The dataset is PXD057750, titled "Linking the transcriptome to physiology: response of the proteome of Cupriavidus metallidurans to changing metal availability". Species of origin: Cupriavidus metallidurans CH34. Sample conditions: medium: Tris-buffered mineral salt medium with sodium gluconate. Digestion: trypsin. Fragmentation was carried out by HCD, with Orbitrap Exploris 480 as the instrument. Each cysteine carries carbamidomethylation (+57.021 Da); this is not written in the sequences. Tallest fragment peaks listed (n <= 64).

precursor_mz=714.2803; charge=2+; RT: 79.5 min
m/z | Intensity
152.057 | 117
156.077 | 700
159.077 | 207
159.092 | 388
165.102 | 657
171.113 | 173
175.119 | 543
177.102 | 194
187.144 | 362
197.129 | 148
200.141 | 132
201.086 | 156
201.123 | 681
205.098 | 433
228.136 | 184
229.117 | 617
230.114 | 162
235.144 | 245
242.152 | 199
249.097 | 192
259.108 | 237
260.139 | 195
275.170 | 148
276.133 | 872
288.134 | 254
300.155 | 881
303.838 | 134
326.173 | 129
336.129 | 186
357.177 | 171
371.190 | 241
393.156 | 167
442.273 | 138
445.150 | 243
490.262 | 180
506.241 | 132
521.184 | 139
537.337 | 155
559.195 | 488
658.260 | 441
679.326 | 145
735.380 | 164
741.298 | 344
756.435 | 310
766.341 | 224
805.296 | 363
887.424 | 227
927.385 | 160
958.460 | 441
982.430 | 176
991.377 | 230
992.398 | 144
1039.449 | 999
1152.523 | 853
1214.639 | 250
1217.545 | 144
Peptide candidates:
  FGMTWM[Oxidation]VNCEH (confidence 99%)
Mods: oxidation on M6
Formula: C61H86N16O18S3
Theoretical neutral mass: 1426.5468 Da
Precursor error: -0.5 ppm
Intensity explained: 24%
Bond coverage: 7 of 10
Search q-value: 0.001
Protein: 3-demethylubiquinone-9 3-methyltransferase (ubiG, Q1LEU4)
Location: 134-144
Organism: Cupriavidus metallidurans
Observed mass: 1426.546 Da
Ion assignments: y1 at 156.08, imm. W at 159.09, a2 at 177.10, b2 at 205.10, y3 at 445.15, internal M[Oxidation]VNC at 521.18, y4 at 559.20, y5 at 658.26, y6-CH4SO at 741.30, y6 at 805.30, y7-CH4SO at 927.39, y7 at 991.38
Probably co-isolated: DIAAVAAYYSQQK, 2+, precursor 714.36. Ions: b2 at 229.12, y2 at 275.17, b3 at 300.16, y4 at 490.26, y7 at 887.42, y8 at 958.46